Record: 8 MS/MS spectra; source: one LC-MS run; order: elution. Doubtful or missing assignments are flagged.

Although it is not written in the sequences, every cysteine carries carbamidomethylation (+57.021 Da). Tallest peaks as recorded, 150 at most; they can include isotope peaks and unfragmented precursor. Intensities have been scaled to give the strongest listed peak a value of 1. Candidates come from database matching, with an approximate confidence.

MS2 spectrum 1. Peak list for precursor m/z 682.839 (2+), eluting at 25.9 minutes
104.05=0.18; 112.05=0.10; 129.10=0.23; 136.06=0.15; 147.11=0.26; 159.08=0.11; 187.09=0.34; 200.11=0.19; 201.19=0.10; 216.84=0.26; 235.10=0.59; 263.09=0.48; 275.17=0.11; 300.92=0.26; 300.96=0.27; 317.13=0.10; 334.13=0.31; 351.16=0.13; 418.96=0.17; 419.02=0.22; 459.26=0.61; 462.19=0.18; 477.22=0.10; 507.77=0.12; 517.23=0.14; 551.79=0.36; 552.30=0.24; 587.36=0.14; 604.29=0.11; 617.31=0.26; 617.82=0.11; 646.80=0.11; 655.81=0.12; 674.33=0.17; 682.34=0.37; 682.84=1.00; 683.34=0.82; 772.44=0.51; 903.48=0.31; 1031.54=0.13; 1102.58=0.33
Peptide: MMAQMGQKPSQK (99%)
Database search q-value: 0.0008; Observed mass: 1363.663 Da
Matched peaks: 147.11 y1, 275.17 y2, 459.26 y4, 587.36 y5, 772.44 y7, 903.48 y8, 1031.54 y9, 1102.58 y10, 551.79 y10^2+, 617.31 y11^2+, 263.09 b2, 334.13 b3, 462.19 b4, 129.10 y1-18, 507.77 y9-17^2+, 235.10 a2, 674.33 precursor-17^2+, 682.84 precursor^2+, 200.11 int(AQ), 317.13 int(QMG), 104.05 immonium M, 552.30 y10^2+ 13C, 617.82 y11^2+ 13C, 683.34 precursor^2+ 13C

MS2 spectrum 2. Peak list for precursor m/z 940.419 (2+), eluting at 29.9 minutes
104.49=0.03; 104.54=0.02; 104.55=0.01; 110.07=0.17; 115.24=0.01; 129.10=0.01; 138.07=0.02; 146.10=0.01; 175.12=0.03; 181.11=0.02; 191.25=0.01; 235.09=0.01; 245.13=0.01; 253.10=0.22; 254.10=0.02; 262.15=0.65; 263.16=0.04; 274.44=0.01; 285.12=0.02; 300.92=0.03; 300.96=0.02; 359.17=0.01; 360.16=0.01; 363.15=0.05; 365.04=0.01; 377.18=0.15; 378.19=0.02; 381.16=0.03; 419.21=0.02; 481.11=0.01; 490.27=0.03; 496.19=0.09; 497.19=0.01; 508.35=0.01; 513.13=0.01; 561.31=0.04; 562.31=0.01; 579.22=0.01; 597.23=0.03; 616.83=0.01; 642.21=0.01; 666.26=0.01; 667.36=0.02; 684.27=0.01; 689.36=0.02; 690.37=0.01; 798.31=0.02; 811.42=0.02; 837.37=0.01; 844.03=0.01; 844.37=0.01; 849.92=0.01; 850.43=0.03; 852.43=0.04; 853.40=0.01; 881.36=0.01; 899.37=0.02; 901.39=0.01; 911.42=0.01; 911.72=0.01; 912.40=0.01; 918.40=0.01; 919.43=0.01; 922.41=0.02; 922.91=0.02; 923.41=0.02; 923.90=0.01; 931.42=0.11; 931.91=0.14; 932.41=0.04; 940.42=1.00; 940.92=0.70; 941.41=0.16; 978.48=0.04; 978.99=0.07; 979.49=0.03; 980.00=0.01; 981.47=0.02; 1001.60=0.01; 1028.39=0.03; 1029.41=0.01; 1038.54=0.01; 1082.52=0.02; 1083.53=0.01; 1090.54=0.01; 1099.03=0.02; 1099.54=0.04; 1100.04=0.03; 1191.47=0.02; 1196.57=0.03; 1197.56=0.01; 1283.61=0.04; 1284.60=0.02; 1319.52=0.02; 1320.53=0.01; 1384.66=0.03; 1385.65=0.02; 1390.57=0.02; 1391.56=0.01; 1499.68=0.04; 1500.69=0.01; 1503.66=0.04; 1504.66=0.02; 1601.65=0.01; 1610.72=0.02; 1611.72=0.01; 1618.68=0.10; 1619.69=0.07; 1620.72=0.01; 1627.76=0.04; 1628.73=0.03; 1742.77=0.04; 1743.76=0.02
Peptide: HDQDTSNTEYQALN[+0.9840]SR (99%)
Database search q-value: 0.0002; Organism: Brochothrix thermosphacta; Observed mass: 1878.823 Da
Matched peaks: 175.12 y1, 262.15 y2, 377.18 y3, 490.27 y4, 561.31 y5, 689.36 y6, 852.43 y7, 981.47 y8, 1082.52 y9, 1196.57 y10, 1283.61 y11, 1384.66 y12, 1499.68 y13, 1627.76 y14, 1742.77 y15, 253.10 b2, 381.16 b3, 496.19 b4, 597.23 b5, 684.27 b6, 798.31 b7, 899.37 b8, 1028.39 b9, 1191.47 b10, 1319.52 b11, 1390.57 b12, 1503.66 b13, 1618.68 b14, 245.13 y2-17, 359.17 y3-18, 360.16 y3-17, 1610.72 y14-17, 235.09 b2-18, 363.15 b3-18, 579.22 b5-18, 666.26 b6-18, 881.36 b8-18, 1601.65 b14-17, 931.42 precursor-18^2+, 931.91 precursor-17^2+, 940.42 precursor^2+, 110.07 immonium H, 254.10 b2 13C, 263.16 y2 13C, 378.19 y3 13C, 497.19 b4 13C, 562.31 y5 13C, 690.37 y6 13C, 932.41 precursor-17^2+ 13C, 940.92 precursor^2+ 13C, 941.41 precursor^2+ 13C2, 1029.41 b9 13C, 1083.53 y9 13C, 1197.56 y10 13C, 1284.60 y11 13C, 1320.53 b11 13C, 1391.56 b12 13C, 1500.69 y13 13C, 1504.66 b13 13C, 1611.72 y14-17 13C, 1619.69 b14 13C

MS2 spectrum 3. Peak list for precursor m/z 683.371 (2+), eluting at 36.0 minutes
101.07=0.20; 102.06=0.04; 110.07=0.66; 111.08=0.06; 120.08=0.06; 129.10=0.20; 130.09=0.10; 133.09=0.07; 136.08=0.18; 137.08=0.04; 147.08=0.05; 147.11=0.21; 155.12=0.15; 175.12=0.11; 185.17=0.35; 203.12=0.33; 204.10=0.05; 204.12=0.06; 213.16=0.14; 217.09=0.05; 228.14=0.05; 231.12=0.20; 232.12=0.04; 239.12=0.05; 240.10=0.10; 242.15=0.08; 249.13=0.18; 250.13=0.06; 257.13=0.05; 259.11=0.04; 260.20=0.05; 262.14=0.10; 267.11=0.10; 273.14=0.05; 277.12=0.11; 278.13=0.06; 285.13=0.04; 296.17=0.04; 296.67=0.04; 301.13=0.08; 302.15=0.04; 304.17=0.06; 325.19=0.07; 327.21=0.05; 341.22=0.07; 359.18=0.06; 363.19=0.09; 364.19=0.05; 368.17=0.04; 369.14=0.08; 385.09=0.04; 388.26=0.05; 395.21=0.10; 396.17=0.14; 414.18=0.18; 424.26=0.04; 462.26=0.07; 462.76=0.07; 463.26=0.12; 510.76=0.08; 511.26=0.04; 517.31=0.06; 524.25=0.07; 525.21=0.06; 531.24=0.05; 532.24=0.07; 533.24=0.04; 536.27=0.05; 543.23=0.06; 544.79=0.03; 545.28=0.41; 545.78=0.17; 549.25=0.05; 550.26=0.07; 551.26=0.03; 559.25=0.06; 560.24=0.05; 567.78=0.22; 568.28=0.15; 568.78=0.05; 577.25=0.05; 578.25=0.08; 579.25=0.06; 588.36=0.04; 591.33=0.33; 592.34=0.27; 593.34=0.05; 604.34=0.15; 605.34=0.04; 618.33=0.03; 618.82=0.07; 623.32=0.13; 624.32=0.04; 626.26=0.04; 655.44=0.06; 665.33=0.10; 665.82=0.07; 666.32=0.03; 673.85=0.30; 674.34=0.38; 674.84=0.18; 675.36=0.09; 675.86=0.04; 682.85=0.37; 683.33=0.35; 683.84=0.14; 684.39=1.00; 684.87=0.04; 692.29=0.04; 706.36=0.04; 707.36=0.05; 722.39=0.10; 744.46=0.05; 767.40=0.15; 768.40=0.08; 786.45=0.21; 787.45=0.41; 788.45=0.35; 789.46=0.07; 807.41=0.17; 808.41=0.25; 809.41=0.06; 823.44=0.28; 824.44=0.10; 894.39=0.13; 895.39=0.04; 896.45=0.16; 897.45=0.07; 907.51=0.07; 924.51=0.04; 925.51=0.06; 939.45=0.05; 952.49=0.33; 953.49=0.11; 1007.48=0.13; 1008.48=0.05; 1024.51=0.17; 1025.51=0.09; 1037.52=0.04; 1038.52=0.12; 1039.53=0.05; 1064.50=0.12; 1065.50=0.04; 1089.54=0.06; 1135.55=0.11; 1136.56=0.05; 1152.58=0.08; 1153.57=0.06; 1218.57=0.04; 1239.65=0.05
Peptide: VLQQEYSEQLK at M+1 (99%)
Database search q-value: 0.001; Observed mass: 1364.727 Da (M+1 peak)
Matched peaks: 147.11 y1, 260.20 y2, 388.26 y3, 517.31 y4, 604.34 y5, 767.40 y6, 896.45 y7, 1024.51 y8, 1152.58 y9, 213.16 b2, 341.22 b3, 129.10 y1-18, 130.09 y1-17, 1007.48 y8-17, 1135.55 y9-17, 567.78 y9-18^2+, 185.17 a2, 101.07 immonium Q, 102.06 immonium E, 136.08 immonium Y, 137.08 immonium Y 13C, 568.28 y9-18^2+ 13C, 568.78 y9-18^2+ 13C2, 605.34 y5 13C, 768.40 y6 13C, 897.45 y7 13C, 1008.48 y8-17 13C, 1025.51 y8 13C, 1136.56 y9-17 13C, 1153.57 y9 13C

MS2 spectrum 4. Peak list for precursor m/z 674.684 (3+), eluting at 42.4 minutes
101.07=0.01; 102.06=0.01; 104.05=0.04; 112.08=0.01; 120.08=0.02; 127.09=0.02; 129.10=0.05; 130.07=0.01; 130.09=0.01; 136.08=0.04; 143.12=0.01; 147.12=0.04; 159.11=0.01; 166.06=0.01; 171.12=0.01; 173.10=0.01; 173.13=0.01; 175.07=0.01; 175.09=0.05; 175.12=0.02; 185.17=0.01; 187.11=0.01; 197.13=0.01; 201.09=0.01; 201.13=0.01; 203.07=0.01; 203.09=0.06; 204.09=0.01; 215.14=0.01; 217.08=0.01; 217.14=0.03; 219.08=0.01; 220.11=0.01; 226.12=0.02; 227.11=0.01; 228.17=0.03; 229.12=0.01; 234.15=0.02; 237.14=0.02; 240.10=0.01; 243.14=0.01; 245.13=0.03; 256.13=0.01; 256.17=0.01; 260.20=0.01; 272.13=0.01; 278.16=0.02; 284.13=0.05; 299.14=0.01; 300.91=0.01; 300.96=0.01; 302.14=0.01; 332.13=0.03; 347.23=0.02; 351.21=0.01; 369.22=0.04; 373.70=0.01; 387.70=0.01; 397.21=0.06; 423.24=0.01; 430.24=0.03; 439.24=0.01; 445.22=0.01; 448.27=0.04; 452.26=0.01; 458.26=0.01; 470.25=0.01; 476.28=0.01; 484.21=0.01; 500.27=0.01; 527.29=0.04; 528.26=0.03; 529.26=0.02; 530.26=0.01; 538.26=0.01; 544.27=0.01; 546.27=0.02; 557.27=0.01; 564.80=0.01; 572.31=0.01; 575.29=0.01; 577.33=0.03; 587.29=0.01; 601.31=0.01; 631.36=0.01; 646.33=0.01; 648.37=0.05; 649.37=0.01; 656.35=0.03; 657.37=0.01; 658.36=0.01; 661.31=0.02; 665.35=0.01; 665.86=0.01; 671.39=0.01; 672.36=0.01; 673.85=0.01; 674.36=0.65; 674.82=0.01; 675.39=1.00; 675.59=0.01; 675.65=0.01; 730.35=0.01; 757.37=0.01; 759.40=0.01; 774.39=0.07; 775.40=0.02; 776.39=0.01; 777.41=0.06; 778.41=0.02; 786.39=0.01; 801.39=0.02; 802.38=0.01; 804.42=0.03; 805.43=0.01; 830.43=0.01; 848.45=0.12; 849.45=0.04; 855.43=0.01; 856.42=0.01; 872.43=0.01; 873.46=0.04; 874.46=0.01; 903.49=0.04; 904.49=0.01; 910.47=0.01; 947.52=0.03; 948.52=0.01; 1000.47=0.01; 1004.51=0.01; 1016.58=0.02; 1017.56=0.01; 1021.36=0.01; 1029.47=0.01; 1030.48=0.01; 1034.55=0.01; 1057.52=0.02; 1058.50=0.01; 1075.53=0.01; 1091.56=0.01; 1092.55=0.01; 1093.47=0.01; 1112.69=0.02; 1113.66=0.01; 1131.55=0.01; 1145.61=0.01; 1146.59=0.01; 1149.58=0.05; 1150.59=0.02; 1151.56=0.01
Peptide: MANKTDLVN[+0.9840]SVAEATELSK (99%)
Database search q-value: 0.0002; Organism: Brochothrix thermosphacta; Observed mass: 2021.030 Da
Matched peaks: 147.12 y1, 234.15 y2, 347.23 y3, 476.28 y4, 577.33 y5, 648.37 y6, 777.41 y7, 848.45 y8, 947.52 y9, 1034.55 y10, 1149.58 y11, 575.29 y11^2+, 910.47 y17^2+, 203.09 b2, 445.22 b4, 546.27 b5, 661.31 b6, 774.39 b7, 387.70 b7^2+, 873.46 b8, 1075.53 b10, 538.26 b10^2+, 129.10 y1-18, 130.09 y1-17, 458.26 y4-18, 759.40 y7-18, 830.43 y8-18, 1131.55 y11-18, 672.36 y13-18^2+, 757.37 b7-17, 1057.52 b10-18, 1058.50 b10-17, 175.09 a2, 143.12 int(VA-28), 159.11 int(SV-28), 171.12 int(VA), 173.10 int(AT), 173.13 int(LS-28), 175.07 int(N[+0.9840]S-28), 187.11 int(SV), 201.09 int(AE), 201.13 int(LS), 203.07 int(N[+0.9840]S), 217.08 int(TD), 229.12 int(DL), 272.13 int(AEA), 284.13 int(VN[+0.9840]S-18), 302.14 int(VN[+0.9840]S), 102.06 immonium E, 104.05 immonium M, 204.09 b2 13C, 649.37 y6 13C, 775.40 b7 13C, 778.41 y7 13C, 849.45 y8 13C, 874.46 b8 13C, 948.52 y9 13C, 1150.59 y11 13C

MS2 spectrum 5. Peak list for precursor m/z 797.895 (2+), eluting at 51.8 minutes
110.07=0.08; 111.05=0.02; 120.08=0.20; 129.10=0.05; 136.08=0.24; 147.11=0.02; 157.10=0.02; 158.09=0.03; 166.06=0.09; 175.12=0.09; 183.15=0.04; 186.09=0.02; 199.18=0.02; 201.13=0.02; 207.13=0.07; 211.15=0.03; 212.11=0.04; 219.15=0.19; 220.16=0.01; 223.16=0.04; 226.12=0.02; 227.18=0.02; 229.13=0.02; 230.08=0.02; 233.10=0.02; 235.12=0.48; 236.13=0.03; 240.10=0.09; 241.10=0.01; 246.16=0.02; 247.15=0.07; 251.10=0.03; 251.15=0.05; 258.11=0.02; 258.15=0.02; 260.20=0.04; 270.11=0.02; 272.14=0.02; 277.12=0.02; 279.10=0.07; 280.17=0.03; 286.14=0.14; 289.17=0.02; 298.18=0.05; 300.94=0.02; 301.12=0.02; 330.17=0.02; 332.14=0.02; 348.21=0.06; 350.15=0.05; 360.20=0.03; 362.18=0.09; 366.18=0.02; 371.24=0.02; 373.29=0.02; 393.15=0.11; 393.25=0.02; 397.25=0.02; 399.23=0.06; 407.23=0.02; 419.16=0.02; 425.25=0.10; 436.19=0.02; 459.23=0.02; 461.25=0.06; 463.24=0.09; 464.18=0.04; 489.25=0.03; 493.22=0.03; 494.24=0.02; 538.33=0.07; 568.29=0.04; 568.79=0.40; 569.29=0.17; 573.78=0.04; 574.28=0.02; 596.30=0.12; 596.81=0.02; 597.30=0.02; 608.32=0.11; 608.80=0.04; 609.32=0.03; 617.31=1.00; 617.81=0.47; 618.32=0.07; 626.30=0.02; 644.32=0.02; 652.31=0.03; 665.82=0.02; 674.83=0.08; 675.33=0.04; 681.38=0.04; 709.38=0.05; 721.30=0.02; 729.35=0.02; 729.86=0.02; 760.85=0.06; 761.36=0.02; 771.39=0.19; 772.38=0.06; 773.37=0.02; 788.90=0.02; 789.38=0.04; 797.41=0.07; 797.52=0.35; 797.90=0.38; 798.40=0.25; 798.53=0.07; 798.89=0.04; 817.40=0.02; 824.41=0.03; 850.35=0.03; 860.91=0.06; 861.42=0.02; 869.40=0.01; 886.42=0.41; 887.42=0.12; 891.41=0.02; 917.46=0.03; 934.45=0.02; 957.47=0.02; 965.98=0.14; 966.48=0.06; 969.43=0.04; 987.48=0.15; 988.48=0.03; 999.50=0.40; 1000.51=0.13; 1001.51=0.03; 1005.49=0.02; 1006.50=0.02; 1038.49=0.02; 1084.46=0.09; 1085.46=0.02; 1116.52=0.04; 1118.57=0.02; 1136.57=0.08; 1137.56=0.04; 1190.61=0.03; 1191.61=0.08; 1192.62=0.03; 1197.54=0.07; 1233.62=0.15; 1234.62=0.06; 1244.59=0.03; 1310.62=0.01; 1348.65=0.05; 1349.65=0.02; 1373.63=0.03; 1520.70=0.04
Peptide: FVDPHIDYFTANR (99%)
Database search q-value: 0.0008; Organism: Brochothrix thermosphacta; Observed mass: 1593.775 Da
Matched peaks: 175.12 y1, 289.17 y2, 360.20 y3, 461.25 y4, 608.32 y5, 771.39 y6, 886.42 y7, 999.50 y8, 1136.57 y9, 568.79 y9^2+, 1233.62 y10, 617.31 y10^2+, 1348.65 y11, 674.83 y11^2+, 247.15 b2, 362.18 b3, 459.23 b4, 596.30 b5, 709.38 b6, 824.41 b7, 987.48 b8, 494.24 b8^2+, 158.09 y1-17, 272.14 y2-17, 869.40 y7-17, 608.80 y10-17^2+, 665.82 y11-18^2+, 1116.52 b9-18, 219.15 a2, 568.29 a5, 681.38 a6, 789.38 precursor-17^2+, 797.90 precursor^2+, 186.09 int(AN), 207.13 int(PH-28), 223.16 int(HI-28), 235.12 int(PH), 251.15 int(HI), 279.10 int(DY), 348.21 int(PHI), 350.15 int(DPH), 366.18 int(HID), 463.24 int(DPHI), 626.30 int(PHIDY), 773.37 int(PHIDYF), 110.07 immonium H, 120.08 immonium F, 136.08 immonium Y, 220.16 a2 13C, 236.13 int(PH) 13C, 569.29 y9^2+ 13C, 597.30 b5 13C, 609.32 y5 13C, 617.81 y10^2+ 13C, 618.32 y10^2+ 13C2, 675.33 y11^2+ 13C, 772.38 y6 13C, 798.40 precursor^2+ 13C, 798.89 precursor^2+ 13C2, 887.42 y7 13C, 988.48 b8 13C, 1000.51 y8 13C, 1001.51 y8 13C2, 1137.56 y9 13C, 1234.62 y10 13C, 1349.65 y11 13C

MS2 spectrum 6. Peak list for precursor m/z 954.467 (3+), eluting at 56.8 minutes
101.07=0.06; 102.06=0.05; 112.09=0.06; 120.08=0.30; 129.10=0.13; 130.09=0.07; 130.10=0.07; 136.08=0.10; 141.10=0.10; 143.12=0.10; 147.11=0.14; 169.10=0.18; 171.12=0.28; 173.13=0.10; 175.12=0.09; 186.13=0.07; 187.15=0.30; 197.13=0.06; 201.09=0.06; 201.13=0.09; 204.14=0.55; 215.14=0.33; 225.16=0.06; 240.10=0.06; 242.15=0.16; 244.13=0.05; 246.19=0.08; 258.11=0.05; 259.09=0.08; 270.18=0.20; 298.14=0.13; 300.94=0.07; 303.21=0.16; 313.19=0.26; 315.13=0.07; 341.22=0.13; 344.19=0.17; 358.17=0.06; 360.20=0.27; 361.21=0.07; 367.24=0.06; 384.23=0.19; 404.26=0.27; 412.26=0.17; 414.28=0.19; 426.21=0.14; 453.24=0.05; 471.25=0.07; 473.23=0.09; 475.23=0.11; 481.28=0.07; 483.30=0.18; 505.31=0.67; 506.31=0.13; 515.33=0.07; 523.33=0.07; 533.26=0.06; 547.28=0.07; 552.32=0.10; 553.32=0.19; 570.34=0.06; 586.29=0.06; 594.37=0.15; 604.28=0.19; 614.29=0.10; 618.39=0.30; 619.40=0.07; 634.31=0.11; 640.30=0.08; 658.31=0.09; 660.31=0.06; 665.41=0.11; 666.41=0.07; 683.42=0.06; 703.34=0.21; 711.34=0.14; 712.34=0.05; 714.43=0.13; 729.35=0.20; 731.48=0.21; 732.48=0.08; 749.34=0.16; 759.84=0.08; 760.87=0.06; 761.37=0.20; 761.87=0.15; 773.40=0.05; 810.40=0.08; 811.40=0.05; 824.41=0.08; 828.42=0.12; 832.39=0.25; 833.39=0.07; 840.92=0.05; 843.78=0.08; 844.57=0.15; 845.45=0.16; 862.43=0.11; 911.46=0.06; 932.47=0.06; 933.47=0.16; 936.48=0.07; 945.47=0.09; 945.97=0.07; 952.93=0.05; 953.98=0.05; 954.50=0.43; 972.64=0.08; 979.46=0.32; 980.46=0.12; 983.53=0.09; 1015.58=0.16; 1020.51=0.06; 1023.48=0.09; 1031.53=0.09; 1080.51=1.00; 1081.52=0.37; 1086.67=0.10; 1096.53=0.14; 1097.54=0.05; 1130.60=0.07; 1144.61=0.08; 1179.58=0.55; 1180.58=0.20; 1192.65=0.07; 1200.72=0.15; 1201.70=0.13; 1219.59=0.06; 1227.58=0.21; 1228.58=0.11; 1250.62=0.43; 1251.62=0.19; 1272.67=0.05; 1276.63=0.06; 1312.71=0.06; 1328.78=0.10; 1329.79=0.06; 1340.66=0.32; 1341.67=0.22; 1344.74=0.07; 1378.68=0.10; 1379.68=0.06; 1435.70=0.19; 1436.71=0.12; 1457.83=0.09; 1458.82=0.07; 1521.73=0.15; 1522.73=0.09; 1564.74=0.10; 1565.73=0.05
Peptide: VLHPM[+15.9949]GWDAFGLPAEQYAIDTGN[+0.9840]DVK (65%); else VLHPMGW[+15.9949]DAFGLPAEQYAIDTGN[+0.9840]DVK (15%)
These differ only in where the modification sits.
Observed mass: 2860.379 Da
Matched peaks for the leading candidate: 147.11 y1, 246.19 y2, 533.26 y5, 634.31 y6, 749.34 y7, 862.43 y8, 933.47 y9, 1096.53 y10, 1521.73 y14, 761.37 y14^2+, 1023.48 b9, 1227.58 b11, 614.29 b11^2+, 1340.66 b12, 129.10 y1-18, 130.09 y1-17, 344.19 y3-17, 810.40 b15-18^2+, 101.07 immonium Q, 102.06 immonium E, 120.08 immonium F, 136.08 immonium Y, 761.87 y14^2+ 13C, 1097.54 y10 13C, 1228.58 b11 13C, 1341.67 b12 13C, 1522.73 y14 13C

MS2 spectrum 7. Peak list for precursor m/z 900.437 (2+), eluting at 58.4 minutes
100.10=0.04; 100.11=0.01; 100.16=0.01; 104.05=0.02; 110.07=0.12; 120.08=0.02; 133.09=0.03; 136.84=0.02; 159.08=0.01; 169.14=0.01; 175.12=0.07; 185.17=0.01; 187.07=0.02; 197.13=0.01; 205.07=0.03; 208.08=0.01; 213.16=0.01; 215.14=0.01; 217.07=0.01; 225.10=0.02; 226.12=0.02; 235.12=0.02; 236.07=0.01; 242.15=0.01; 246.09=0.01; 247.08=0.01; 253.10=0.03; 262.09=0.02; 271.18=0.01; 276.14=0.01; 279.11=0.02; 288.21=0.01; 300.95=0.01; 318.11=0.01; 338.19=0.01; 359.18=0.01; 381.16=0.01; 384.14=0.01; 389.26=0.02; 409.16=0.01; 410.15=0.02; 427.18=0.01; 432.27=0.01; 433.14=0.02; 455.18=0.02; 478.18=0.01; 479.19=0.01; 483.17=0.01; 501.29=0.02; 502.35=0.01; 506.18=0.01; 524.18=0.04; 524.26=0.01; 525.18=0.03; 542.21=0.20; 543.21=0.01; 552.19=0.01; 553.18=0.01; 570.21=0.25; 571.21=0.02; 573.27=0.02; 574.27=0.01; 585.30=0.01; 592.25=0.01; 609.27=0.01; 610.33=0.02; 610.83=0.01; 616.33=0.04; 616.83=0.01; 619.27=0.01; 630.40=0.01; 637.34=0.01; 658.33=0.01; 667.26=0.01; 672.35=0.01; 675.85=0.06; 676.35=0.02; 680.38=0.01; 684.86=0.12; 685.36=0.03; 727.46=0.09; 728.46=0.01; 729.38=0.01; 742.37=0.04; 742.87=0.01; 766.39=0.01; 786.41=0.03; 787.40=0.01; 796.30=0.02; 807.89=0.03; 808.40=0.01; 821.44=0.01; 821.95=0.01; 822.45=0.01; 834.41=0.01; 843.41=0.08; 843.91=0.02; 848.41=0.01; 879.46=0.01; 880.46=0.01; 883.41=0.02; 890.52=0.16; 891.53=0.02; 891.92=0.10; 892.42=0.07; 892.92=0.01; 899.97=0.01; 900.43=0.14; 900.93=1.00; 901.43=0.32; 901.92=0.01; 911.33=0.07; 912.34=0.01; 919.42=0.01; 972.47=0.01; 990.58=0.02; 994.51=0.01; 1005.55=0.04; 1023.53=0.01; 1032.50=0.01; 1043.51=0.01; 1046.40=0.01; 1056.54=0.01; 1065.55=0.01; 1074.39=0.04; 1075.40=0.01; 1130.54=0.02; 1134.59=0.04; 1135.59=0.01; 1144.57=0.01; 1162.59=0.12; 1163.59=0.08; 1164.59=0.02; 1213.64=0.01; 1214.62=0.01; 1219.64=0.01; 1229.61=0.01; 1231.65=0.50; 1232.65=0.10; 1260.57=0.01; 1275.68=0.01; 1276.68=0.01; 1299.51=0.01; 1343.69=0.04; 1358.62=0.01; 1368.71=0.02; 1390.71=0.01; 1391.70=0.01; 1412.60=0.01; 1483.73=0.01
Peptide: M[+15.9949]GGFDLPADLELGEYR at M+1 (90%)
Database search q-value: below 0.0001; Organism: Brochothrix thermosphacta; Observed mass: 1798.859 Da (M+1 peak)
Matched peaks: 175.12 y1, 338.19 y2, 524.26 y4, 637.34 y5, 766.39 y6, 879.46 y7, 994.51 y8, 1162.59 y10, 1275.68 y11, 1390.71 y12, 205.07 b2, 262.09 b3, 409.16 b4, 524.18 b5, 1144.57 y10-18, 506.18 b5-18, 573.27 b6-64, 619.27 b6-18, 381.16 a4, 104.05 immonium M, 120.08 immonium F, 525.18 b5 13C, 880.46 y7 13C, 1163.59 y10 13C, 1164.59 y10 13C2, 1276.68 y11 13C, 1391.70 y12 13C

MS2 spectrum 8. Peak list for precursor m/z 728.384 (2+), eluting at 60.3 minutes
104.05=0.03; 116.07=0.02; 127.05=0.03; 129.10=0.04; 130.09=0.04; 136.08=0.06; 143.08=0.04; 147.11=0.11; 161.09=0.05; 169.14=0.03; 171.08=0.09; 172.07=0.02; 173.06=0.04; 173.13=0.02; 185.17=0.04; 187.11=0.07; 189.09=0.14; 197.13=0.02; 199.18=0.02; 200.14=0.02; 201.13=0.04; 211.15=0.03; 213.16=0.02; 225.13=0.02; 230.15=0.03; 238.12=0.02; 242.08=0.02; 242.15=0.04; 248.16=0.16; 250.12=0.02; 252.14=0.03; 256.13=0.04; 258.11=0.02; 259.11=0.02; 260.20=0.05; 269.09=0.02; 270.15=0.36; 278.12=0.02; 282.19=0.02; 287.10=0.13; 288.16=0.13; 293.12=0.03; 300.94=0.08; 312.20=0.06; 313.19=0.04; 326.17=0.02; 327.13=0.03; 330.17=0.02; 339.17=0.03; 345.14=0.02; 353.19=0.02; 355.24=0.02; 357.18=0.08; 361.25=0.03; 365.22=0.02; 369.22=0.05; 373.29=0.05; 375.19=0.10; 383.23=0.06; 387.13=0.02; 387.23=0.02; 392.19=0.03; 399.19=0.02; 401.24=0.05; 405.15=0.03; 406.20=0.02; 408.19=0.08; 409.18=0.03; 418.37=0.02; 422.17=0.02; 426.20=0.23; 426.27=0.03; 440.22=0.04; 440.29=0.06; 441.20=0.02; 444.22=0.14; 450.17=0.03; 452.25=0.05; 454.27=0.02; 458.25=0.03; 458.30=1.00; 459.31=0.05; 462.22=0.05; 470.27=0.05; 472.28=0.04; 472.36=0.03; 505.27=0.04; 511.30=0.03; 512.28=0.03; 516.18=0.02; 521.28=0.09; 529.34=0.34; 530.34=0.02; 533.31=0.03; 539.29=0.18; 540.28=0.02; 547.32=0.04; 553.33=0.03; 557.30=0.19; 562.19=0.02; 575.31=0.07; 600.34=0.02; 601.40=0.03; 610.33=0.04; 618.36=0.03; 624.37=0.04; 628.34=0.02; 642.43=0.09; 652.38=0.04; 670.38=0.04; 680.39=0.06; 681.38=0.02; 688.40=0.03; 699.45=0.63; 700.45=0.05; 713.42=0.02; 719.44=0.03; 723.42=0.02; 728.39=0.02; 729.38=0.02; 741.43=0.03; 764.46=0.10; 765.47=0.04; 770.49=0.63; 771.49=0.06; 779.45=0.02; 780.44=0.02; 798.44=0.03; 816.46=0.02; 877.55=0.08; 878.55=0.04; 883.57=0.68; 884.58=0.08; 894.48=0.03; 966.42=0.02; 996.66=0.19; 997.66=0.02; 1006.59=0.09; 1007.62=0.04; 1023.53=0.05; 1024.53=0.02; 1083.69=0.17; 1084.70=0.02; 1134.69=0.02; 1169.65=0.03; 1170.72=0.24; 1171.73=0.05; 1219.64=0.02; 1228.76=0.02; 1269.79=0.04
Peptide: N[+0.9840]GNYELYEVLIK (85%)
Observed mass: 1454.753 Da
Matched peaks: 147.11 y1, 260.20 y2, 373.29 y3, 472.36 y4, 601.40 y5, 764.46 y6, 877.55 y7, 1006.59 y8, 173.06 b2, 287.10 b3, 450.17 b4, 129.10 y1-18, 130.09 y1-17, 269.09 b3-18, 562.19 b5-17, 259.11 a3, 136.08 immonium Y, 765.47 y6 13C, 878.55 y7 13C

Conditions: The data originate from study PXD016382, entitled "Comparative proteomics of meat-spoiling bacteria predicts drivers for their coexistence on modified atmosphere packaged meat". The sample: material: bacterial cells; medium: meat simulation medium; time: exponential growth phase. Digestion was done with trypsin. Instrument = Q Exactive HF-X; fragmentation = HCD.